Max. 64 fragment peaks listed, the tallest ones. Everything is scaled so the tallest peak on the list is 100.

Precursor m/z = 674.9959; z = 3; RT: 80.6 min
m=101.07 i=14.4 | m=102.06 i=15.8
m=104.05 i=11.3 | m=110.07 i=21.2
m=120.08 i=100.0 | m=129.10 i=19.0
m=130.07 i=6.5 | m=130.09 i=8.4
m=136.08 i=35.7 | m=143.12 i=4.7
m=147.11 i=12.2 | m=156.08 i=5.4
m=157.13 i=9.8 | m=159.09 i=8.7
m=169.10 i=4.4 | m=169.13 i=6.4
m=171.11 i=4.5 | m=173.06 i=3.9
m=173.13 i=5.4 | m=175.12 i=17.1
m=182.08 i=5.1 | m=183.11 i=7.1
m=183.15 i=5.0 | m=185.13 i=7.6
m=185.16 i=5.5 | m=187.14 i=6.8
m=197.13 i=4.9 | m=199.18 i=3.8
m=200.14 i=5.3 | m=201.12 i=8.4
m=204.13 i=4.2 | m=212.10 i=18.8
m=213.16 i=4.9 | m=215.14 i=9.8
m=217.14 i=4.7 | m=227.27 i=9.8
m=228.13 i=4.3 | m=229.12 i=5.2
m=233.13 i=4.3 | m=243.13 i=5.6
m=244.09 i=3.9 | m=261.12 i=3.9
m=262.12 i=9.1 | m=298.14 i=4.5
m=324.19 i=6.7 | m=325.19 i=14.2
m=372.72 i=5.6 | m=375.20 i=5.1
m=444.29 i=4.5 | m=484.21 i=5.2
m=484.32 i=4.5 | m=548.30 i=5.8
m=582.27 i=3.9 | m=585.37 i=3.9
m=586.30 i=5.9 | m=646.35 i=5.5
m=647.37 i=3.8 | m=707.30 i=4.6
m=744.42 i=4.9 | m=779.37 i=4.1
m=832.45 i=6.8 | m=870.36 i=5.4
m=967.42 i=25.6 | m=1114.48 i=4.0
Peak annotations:
- y1 +K, 147.11
- y2 +G, 204.13
- y6, 707.30
- y7 +Y, 870.36
- y8 +P, 967.42
- y8++, 484.21
- y9 +F, 1114.48
- b3 +[Gln->pyro-Glu]-QVI, 324.19
- y1-H2O, 129.10
- y1-NH3, 130.09
- b7-NH3, 779.37
- a2, 183.11
- internal-PNL, 325.19
- internal-IFN, 375.20
- Imm-Q, 101.07
- Imm-E, 102.06
- Imm-M, 104.05
- Imm-F, 120.08
- Imm-Y, 136.08
Potential peptides:
1) [Gln->pyro-Glu]-QVIFNPNLFPYENMEGK (probable)
Molecular formula: C94H135N21O27S
Calculated monoisotopic mass: 2021.9557 Da
Intensity explained: 51%
Cleavages seen: 7 of 16
Neutral mass: 2021.966 Da

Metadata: The digesting enzyme was trypsin. Frag. method: HCD.